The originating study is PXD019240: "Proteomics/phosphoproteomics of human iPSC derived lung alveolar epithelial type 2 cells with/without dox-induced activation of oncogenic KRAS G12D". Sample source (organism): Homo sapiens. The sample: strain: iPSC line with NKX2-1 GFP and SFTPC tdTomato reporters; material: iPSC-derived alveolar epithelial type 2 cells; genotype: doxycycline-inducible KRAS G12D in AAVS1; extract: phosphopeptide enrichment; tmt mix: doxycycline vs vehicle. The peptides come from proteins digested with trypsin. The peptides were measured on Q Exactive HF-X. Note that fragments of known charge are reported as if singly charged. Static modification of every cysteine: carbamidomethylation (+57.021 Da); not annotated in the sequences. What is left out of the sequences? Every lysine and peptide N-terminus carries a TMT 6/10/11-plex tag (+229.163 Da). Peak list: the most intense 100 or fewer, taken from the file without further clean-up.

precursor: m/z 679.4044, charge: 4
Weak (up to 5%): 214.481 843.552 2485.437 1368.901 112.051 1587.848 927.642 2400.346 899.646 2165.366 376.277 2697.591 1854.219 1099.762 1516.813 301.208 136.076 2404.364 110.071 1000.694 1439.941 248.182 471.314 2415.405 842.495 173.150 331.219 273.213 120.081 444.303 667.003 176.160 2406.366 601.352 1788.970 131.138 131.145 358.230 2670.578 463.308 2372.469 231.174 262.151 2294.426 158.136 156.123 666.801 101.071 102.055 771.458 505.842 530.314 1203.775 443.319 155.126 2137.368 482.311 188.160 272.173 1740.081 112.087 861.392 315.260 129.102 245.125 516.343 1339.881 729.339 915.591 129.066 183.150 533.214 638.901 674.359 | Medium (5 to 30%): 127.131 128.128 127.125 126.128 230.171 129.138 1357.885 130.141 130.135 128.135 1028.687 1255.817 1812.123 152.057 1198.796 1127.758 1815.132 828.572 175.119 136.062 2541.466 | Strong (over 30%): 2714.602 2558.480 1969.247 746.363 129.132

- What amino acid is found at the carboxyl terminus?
  R, that is, arginine.

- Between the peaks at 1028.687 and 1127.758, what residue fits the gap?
  For a gap of 99.071, the match is valine (V), with residue mass 99.068.

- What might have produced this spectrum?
  #1 AGIKVTVAGLAGKDPVQCSR: 99%

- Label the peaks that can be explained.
  2714.60 = precursor, 1969.25 = b14, 746.36 = y6, 129.13 = reporter, 127.13 = reporter, 128.13 = reporter, 127.13 = reporter, 126.13 = reporter, 230.17 = tag ion, 129.14 = reporter, 130.14 = reporter, 130.14 = reporter, 128.14 = reporter, 1028.69 = b6, 1255.82 = b9, 1198.80 = b8, 1127.76 = b7, 828.57 = b4, 175.12 = y1, 1368.90 = b10, 1587.85 = y13, 927.64 = b5, 899.65 = a5, 2165.37 = b16, 1854.22 = b13, 1099.76 = a7, 1516.81 = y12, 301.21 = b1, 1000.69 = a6, 1439.94 = b11, 471.31 = b3, 273.21 = a1, 601.35 = internal-AGKD, 131.14 = reporter, 131.15 = reporter, 358.23 = b2, 231.17 = tag ion isotope, 262.15 = y2, 101.07 = immonium Q, 505.84 = b6-H2O++, 530.31 = internal-GKD, 443.32 = a3, 2137.37 = a16, 112.09 = immonium R-NH3, 861.39 = y7, 245.13 = y2-NH3, 729.34 = y6-NH3, 533.21 = y4-NH3

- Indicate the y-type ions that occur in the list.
  y1, y2, y6, y7, y12 and y13.

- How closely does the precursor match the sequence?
  The mass error is +0.1 ppm, as the calculated m/z is 679.4043.

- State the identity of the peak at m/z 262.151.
  m/z 262.151 = y2; the last 2 residues (SR), charge 1+.